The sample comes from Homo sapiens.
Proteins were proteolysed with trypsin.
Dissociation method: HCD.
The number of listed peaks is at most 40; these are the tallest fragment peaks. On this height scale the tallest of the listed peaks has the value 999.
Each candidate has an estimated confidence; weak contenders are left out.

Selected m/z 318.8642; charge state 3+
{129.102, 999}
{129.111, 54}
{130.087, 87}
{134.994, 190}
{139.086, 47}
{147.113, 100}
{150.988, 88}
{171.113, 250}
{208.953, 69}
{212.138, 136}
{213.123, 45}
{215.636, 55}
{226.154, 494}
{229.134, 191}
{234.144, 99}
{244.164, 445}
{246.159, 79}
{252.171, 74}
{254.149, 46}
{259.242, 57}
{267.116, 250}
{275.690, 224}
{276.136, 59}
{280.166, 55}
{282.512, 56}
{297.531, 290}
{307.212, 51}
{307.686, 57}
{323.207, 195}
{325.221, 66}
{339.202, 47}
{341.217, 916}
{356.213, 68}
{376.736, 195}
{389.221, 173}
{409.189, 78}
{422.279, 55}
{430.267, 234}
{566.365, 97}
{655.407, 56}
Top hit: M(+15.99)KLPKPPK
Conf.: firm
Runners-up: -
Chemical formula: C44H79N11O10S | Explained intensity: 65% | Stretches of unproven order: M1-K2, P4-K5
Fragment annotation:
{129.102, 999} <y1-18>
{129.111, 54} <unknown>
{130.087, 87} <y1-17>
{134.994, 190} <unknown>
{139.086, 47} <unknown>
{147.113, 100} <y1>
{150.988, 88} <unknown>
{171.113, 250} <y3(2+)>
{208.953, 69} <unknown>
{212.138, 136} <b2-64>
{213.123, 45} <unknown>
{215.636, 55} <unknown>
{226.154, 494} <y2-18>
{229.134, 191} <unknown>
{234.144, 99} <unknown>
{244.164, 445} <y2>
{246.159, 79} <unknown>
{252.171, 74} <unknown>
{254.149, 46} <unknown>
{259.242, 57} <unknown>
{267.116, 250} <unknown>
{275.690, 224} <unknown>
{276.136, 59} <b2>
{280.166, 55} <unknown>
{282.512, 56} <unknown>
{297.531, 290} <precursor-64(3+)>
{307.212, 51} <unknown>
{307.686, 57} <b5(2+)>
{323.207, 195} <y3-18>
{325.221, 66} <b3-64>
{339.202, 47} <unknown>
{341.217, 916} <y3>
{356.213, 68} <b6(2+)>
{376.736, 195} <unknown>
{389.221, 173} <b3>
{409.189, 78} <unknown>
{422.279, 55} <unknown>
{430.267, 234} <unknown>
{566.365, 97} <y5>
{655.407, 56} <unknown>